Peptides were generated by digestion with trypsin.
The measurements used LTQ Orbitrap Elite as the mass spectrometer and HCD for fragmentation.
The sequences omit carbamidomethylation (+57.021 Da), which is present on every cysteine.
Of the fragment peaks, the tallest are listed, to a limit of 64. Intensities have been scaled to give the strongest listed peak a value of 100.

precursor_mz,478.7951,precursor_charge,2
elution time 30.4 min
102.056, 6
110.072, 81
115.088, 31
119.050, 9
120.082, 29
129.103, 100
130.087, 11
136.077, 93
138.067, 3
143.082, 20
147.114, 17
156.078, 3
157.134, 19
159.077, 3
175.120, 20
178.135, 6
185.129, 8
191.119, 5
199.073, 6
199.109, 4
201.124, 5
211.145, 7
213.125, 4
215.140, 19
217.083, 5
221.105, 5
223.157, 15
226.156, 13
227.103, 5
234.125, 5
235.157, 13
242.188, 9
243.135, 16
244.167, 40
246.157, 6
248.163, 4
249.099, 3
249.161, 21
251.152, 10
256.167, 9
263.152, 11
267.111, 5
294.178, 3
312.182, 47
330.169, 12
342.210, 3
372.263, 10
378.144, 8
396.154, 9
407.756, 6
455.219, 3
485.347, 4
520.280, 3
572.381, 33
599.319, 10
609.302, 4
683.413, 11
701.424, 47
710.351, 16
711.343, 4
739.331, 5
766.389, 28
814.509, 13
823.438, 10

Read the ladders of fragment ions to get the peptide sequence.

The precursor, m/z 478.7951 with charge state 2+, has neutral mass 955.576 Da.

In the y series, reading runs from the C-terminus and begins at water plus a proton (19.018):
y1 147.114: +128.096 = K
y2 244.167: +97.053 = P
y3 372.263: +128.096 = K
y4 485.347: +113.084 = L/I
y5 572.381: +87.034 = S
y6 701.424: +129.043 = E
y7 814.509: +113.085 = L/I
How far from the last y ion to MH+? 142.07 = tentatively A + A

Take a proton (1.007) as the start and read the b series from the N-terminus:
b2 143.082: +142.075 = tentatively A + A
b3 256.167: +113.085 = L/I

So far the sequence reads [gap 142.075]LESLKPK, with masses in place of the unread parts. Read L as L or I.

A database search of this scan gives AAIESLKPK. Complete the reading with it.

AA weighs 142.074, for the gap of 142.075.
The whole peptide comes to 955.570 Da, against 955.576 measured.

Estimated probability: 99%
Ion assignments:
| m/z | ion |
|---|---|
| 147.114 | y1 |
| 244.167 | y2 |
| 372.263 | y3 |
| 485.347 | y4 |
| 572.381 | y5 |
| 701.424 | y6 |
| 814.509 | y7 |
| 407.756 | y7^2+ |
| 143.082 | b2 |
| 256.167 | b3 |
| 129.103 | y1-H2O |
| 130.087 | y1-NH3 |
| 226.156 | y2-H2O |
| 683.413 | y6-H2O |
| 342.210 | y6-H2O^2+ |
| 115.088 | a2 |
| 330.169 | IES internal |
| 102.056 | immonium E |